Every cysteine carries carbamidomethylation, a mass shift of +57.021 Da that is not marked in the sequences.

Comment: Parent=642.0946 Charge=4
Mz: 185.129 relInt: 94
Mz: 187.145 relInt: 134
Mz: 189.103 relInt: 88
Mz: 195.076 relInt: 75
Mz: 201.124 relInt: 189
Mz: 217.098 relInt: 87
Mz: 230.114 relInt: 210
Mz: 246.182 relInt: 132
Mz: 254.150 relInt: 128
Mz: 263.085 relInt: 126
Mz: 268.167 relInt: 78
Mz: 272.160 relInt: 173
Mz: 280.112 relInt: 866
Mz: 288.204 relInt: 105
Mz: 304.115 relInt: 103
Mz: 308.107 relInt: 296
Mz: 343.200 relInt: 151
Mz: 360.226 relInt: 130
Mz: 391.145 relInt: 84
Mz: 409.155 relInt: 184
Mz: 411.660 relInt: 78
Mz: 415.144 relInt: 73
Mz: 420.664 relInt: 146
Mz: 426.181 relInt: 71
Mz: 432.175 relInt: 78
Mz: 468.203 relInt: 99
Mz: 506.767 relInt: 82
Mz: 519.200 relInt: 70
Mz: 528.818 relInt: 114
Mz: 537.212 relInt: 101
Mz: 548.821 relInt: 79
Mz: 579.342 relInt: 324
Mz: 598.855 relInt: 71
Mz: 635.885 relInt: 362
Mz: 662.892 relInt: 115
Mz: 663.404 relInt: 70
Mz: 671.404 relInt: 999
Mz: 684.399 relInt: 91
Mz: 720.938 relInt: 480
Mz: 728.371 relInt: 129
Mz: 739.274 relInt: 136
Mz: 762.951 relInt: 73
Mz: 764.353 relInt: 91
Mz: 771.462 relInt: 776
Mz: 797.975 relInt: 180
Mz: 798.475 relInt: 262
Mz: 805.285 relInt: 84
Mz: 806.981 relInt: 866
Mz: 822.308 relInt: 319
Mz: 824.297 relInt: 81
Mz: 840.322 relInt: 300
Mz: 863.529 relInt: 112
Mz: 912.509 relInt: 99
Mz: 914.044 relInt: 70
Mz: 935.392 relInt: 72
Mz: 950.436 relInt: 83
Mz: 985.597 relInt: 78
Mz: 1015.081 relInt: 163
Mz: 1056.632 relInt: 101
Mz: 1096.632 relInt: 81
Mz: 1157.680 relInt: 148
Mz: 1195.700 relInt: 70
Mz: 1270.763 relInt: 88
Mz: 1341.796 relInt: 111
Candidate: CFTQSDTIATVALTAKRGGQVNVK
Confidence: near certain
Modified residues: only the fixed ones; Elemental formula: C109H185N33O36S; Monoisotopic mass: 2564.3381 Da; Precursor error: +4.4 ppm; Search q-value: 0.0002; Protein match: Vitellogenin B (A0A4Y5R7W2); Protein positions: 1313-1336; Precursor neutral mass: 2564.349 Da; Residues whose order the peaks leave open: C1-F2, S5-D6, K16-V21, V23-K24
Peak assignments: 185.129 (int IA) | 201.124 (int TV) | 230.114 (int TQ) | 246.182 (y2) | 254.150 (int ATV-H2O) | 272.160 (int ATV) | 280.112 (a2) | 304.115 (int SDT) | 308.107 (b2) | 343.200 (y3-NH3) | 360.226 (y3) | 391.145 (b3-H2O) | 409.155 (b3) | 432.175 (int TQSD) | 519.200 (b4-H2O) | 528.818 (y10++) | 537.212 (b4) | 579.342 (y11++) | 635.885 (y12++) | 662.892 (y13-NH3++) | 671.404 (y13++) | 720.938 (y14++) | 739.274 (b6) | 762.951 (y15-NH3++) | 771.462 (y15++) | 797.975 (y16-H2O++) | 798.475 (y16-NH3++) | 806.981 (y16++) | 822.308 (b7-H2O) | 840.322 (b7) | 863.529 (y17++) | 914.044 (y18++) | 935.392 (b8-H2O) | 985.597 (y9) | 1015.081 (y20++) | 1056.632 (y10) | 1157.680 (y11) | 1270.763 (y12) | 1341.796 (y13)

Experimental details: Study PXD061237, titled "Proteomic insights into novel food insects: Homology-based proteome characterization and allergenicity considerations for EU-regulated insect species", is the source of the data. Proteolytic enzyme: trypsin. Note that the instrument was Q Exactive HF.